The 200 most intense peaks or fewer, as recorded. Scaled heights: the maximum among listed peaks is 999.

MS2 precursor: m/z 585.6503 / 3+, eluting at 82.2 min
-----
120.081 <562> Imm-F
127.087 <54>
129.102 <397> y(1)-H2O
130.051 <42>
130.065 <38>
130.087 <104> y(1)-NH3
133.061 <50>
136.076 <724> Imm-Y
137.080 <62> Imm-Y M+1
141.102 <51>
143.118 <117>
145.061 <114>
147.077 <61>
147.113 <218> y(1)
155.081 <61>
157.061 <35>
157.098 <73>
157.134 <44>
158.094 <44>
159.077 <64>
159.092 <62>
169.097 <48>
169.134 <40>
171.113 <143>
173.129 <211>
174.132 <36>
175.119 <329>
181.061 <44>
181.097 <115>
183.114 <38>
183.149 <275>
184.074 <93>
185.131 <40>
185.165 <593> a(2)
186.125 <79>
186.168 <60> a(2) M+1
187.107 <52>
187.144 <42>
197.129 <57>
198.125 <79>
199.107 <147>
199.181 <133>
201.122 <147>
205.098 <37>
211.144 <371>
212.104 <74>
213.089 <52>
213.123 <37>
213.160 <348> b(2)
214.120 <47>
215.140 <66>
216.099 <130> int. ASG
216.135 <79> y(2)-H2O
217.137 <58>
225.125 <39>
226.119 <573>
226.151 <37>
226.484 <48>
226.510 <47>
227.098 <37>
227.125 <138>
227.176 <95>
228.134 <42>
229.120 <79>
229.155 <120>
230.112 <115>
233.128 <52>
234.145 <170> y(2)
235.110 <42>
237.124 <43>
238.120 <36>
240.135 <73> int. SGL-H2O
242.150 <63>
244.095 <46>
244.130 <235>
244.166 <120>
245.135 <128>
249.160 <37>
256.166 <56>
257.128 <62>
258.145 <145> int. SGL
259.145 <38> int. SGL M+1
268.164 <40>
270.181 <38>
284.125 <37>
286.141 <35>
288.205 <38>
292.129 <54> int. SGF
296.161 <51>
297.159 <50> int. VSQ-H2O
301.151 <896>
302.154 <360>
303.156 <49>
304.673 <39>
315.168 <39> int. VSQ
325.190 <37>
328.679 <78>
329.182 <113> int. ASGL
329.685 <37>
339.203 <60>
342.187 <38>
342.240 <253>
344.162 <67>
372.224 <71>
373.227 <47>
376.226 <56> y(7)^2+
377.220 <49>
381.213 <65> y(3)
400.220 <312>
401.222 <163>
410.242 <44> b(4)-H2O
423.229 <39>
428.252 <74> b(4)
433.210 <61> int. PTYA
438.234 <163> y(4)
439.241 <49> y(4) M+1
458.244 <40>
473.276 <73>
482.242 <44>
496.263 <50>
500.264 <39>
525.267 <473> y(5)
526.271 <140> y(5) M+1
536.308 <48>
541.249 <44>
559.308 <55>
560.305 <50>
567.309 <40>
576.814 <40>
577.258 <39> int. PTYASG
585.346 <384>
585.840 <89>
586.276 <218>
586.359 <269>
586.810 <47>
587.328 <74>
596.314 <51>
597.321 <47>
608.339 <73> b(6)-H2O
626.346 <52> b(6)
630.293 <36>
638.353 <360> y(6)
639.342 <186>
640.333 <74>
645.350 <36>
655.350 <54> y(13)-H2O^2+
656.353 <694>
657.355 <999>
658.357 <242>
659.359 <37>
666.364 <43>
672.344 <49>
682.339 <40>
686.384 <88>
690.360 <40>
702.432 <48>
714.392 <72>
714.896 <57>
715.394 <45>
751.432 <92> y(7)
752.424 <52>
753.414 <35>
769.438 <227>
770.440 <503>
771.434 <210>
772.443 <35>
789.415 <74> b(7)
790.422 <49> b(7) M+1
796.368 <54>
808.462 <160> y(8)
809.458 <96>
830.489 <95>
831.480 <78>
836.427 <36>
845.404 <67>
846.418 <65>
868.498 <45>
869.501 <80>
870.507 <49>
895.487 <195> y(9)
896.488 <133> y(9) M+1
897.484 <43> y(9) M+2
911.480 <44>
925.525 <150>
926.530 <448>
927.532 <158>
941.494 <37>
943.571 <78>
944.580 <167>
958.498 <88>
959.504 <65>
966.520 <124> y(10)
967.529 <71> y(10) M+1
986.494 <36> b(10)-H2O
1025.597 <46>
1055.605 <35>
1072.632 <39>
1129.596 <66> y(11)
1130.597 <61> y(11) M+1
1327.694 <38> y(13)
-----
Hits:
* LVSQPTYASGLISGFSK (confidence 0.99)
PTMs: none
Formula: C80H127N19O25
Precursor error: +2.3 ppm
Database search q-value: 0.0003
Observed mass: 1753.929 Da

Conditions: Sample organism: Sporothrix sp. The sample was digested using trypsin. MS/MS on Orbitrap Exploris 480, fragmentation by HCD.